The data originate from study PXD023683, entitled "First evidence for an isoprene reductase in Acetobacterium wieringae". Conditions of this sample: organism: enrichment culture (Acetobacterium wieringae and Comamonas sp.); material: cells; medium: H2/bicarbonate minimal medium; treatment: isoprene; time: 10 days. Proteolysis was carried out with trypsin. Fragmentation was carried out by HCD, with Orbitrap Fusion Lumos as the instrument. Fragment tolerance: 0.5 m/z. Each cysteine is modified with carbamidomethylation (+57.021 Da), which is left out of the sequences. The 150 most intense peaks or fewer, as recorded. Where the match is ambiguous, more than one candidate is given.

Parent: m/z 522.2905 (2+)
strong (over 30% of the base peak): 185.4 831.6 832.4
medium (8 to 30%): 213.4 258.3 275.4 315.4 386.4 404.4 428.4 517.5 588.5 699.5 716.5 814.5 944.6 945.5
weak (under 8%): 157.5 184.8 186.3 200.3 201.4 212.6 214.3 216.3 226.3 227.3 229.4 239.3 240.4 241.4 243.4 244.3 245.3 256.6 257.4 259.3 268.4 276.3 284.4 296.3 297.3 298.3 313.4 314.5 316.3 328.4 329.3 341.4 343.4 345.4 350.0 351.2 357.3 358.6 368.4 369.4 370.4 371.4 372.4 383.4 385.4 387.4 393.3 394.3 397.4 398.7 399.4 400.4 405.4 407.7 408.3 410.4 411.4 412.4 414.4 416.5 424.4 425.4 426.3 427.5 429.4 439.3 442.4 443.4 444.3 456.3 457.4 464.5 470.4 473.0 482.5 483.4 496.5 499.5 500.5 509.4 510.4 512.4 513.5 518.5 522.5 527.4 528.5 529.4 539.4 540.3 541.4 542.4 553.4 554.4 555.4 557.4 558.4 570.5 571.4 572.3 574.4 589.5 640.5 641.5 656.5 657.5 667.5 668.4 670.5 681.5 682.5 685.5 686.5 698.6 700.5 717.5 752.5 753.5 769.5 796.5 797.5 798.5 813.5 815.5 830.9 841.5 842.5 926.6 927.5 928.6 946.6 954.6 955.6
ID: VIDQAIEQK
Reliability: 99%
Formula: C45H78N12O16
Bond coverage: 7 of 8
Ion assignments:
275.4 → y2
404.4 → y3
517.5 → y4
588.5 → y5
716.5 → y6
831.6 → y7
944.6 → y8
473.0 → y8^2
213.4 → b2
328.4 → b3
527.4 → b5
257.4 → y2-18
258.3 → y2-17
386.4 → y3-18
698.6 → y6-18
699.5 → y6-17
813.5 → y7-18
814.5 → y7-17
185.4 → a2
428.4 → a4
405.4 → y3 isotope
518.5 → y4 isotope
528.5 → b5 isotope
589.5 → y5 isotope
700.5 → y6-17 isotope
717.5 → y6 isotope
815.5 → y7-17 isotope
832.4 → y7 isotope
945.5 → y8 isotope